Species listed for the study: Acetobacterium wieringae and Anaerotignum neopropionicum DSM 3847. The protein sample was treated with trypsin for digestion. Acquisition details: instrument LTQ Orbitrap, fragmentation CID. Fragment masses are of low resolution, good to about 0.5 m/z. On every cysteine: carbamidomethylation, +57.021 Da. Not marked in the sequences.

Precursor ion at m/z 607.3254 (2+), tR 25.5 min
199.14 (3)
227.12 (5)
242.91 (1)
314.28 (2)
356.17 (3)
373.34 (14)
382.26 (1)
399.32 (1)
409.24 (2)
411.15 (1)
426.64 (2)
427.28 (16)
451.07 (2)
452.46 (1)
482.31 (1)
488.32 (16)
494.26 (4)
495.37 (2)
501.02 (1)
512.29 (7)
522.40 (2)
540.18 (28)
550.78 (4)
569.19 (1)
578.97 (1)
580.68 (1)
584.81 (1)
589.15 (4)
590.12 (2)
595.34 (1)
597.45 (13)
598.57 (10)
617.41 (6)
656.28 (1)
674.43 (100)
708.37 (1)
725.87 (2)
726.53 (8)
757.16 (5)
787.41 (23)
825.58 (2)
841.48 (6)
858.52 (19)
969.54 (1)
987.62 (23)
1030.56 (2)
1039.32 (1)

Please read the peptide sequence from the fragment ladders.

The precursor appears at m/z 607.3254 with charge 2+; its neutral mass is 1212.636 Da.

y ladder from the C-terminus, baseline water + proton = 19.018:
y? 373.34: +354.32 = a gap (residues unknown)
y? 488.32: +114.98 = D
y? 617.41: +129.09 = E
y? 674.43: +57.02 = G
y? 787.41: +112.98 = L/I
y? 858.52: +71.11 = A
y? 987.62: +129.10 = E
Beyond the last y ion, up to the whole peptide (MH+): 226.02 = a gap (could be E + P, or L/I + L/I, in either order)

b series | from N-terminus | start H+ (1.007):
b2 227.12: +226.11 = a gap (could be E + P, or L/I + L/I, in either order)
b4 427.28: +200.16 = a gap (could be A + E, or L/I + S, or T + V, in either order)
b6 597.45: +170.17 = a gap (could be A + V, or G + L/I, in either order)
b7 726.53: +129.08 = E

What the steps support is <gap 226.11>EALGED<gap 354.32>; they leave the rest open. Each L may be isoleucine.

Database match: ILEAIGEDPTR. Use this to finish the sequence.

IL weighs 226.168, for the gap of 226.11.
PTR weighs 354.202, for the gap of 354.32.
Total: 1212.635 Da calculated, 1212.636 Da from the precursor.

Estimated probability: 0.99
Annotation: 674.43 y6 | 987.62 y9 | 787.41 y7 | 858.52 y8 | 488.32 y4 | 427.28 b4 | 373.34 y3 | 597.45 b6 | 726.53 b7 | 617.41 y5 | 227.12 b2 | 550.78 y10^2+ | 494.26 y9^2+ | 199.14 a2